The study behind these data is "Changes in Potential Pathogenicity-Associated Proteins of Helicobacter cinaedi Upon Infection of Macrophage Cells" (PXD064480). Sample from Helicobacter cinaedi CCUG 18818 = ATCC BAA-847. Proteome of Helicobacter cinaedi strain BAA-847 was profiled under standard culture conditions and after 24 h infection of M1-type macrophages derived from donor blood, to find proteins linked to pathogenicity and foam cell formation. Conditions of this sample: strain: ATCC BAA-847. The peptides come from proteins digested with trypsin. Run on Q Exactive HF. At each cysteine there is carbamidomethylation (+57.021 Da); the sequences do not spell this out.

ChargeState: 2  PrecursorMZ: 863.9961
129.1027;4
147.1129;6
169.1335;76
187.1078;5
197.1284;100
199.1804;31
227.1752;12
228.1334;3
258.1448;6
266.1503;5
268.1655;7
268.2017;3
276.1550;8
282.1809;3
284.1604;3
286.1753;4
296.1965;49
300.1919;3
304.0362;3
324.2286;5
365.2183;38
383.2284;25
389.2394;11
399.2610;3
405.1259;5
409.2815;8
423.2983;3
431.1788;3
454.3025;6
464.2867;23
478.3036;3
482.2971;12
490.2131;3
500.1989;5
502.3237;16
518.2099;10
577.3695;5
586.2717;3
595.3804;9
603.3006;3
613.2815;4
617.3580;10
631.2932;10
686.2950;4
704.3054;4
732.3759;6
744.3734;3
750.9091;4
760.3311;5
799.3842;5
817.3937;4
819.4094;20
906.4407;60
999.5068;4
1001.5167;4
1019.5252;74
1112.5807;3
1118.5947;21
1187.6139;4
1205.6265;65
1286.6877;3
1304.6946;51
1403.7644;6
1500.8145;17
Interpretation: LIPVVSVISSDDLLEK (0.99)
PTMs: none
Theoretical neutral mass: 1725.9764 Da
Cleavages seen: 13 of 15
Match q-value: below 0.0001
From protein: Acetolactate synthase small subunit (ilvH, A0AAI8MPU8)
Organism: Helicobacter cinaedi
Observed mass: 1725.978 Da
Order not shown by the fragments: none
Explained peaks: {"129.10": "y1-H2O", "147.11": "y1", "169.13": "internal-PV-CO", "187.11": "internal-VS", "197.13": "internal-PV", "199.18": "a2", "227.18": "b2", "258.14": "y2-H2O", "268.17": "internal-VVS-H2O", "276.16": "y2", "282.18": "internal-SVI-H2O", "286.18": "internal-VVS", "296.20": "internal-PVV", "300.19": "internal-SVI", "324.23": "b3", "383.23": "internal-PVVS", "389.24": "y3", "399.26": "internal-VSVI", "405.13": "internal-SSDD", "409.28": "internal-IPVV", "423.30": "b4", "431.18": "internal-SDDL", "482.30": "internal-PVVSV", "502.32": "y4", "595.38": "internal-PVVSVI", "732.38": "y6", "750.91": "y14²⁺", "819.41": "y7", "906.44": "y8", "1001.52": "y9-H2O", "1019.53": "y9", "1118.59": "y10", "1187.61": "y11-H2O", "1205.63": "y11", "1286.69": "y12-H2O", "1304.69": "y12", "1403.76": "y13", "1500.81": "y14"}